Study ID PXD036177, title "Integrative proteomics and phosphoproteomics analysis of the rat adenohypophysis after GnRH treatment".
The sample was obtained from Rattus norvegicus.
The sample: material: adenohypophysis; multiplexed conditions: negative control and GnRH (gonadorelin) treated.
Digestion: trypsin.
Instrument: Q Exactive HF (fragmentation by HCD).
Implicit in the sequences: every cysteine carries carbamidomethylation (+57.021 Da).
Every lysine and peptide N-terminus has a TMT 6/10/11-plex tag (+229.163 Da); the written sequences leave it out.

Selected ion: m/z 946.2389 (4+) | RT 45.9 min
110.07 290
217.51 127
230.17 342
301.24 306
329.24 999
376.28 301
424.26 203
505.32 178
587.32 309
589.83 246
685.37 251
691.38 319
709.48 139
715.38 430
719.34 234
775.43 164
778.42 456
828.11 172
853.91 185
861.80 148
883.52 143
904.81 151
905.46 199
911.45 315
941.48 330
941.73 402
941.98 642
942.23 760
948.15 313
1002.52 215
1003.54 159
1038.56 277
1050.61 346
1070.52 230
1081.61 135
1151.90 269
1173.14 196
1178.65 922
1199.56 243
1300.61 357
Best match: VPLVAPEDLRDDVIENAPTAHTEEYSGEEK
Confidence: 90%
Calculated monoisotopic mass: 3780.9100 Da | Precursor error: +4.4 ppm | Matched intensity: 71% | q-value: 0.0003 | Residues whose order the peaks leave open: P2-A5, P6-D8, L9-D12, V13-A17, P18-A20, G27-E28
Annotation: immonium H at 110.07, cleaved tag at 230.17, a(1) at 301.24, b(1) at 329.24, y(1) at 376.28, y(2) at 505.32, y(4) at 691.38, b(5) at 709.48, y(10)²⁺ at 719.34, b(12)²⁺ at 775.43, y(5) at 778.42, b(21)³⁺ at 828.11, y(13)²⁺ at 853.91, b(22)³⁺ at 861.80, b(23)³⁺ at 904.81, y(22)³⁺ at 911.45, y(6) at 941.48, precursor-H2O⁴⁺ at 941.73, precursor-NH3⁴⁺ at 941.98, precursor-NH3⁴⁺+i at 942.23, b(17)²⁺ at 1038.56, b(8) at 1050.61, y(7) at 1070.52, y(29)³⁺ at 1151.90, b(20)²⁺ at 1173.14, y(8) at 1199.56, y(9) at 1300.61